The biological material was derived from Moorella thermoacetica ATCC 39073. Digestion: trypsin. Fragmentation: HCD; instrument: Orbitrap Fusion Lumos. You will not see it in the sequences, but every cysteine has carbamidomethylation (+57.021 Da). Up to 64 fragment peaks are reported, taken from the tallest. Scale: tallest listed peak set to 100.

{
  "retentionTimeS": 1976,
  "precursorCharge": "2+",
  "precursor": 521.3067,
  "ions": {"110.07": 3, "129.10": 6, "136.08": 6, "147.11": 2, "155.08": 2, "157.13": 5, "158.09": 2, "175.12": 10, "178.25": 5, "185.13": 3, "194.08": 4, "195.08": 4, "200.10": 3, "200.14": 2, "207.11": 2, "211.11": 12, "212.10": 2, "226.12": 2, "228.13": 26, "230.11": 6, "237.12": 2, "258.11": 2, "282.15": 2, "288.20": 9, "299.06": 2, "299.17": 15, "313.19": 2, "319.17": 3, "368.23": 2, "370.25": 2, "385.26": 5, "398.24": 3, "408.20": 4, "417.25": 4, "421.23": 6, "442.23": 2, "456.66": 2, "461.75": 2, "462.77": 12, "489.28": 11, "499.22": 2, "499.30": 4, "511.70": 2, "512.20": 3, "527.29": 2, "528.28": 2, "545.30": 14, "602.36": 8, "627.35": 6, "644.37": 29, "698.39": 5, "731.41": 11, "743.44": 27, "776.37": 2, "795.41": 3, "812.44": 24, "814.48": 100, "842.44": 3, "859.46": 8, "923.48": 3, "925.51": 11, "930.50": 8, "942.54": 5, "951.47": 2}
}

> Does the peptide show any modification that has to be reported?
No, there is none to report.

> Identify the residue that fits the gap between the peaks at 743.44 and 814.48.
The two peaks differ by 71.04; this matches alanine (A), residue mass 71.04.

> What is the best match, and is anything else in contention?
VQAVVQELR
Match confidence: 0.99

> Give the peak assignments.
158.09 y1-NH3, 175.12 y1, 200.10 int(QA), 200.14 a2, 211.11 b2-NH3, 228.13 b2, 230.11 int(QE-CO), 258.11 int(QE), 282.15 b3-NH3, 288.20 y2, 299.17 b3, 370.25 a4, 398.24 b4, 417.25 y3, 462.77 y8-H2O 2+, 528.28 y4-NH3, 545.30 y4, 644.37 y5, 743.44 y6, 814.48 y7, 925.51 y8-NH3, 942.54 y8
Likely also present: IAQEIGLGSR/2 at m/z 522.29, with 185.13 b2, 313.19 b3, 319.17 y3, 442.23 b4, 489.28 y5, 602.36 y6, 731.41 y7, 859.46 y8, 930.50 y9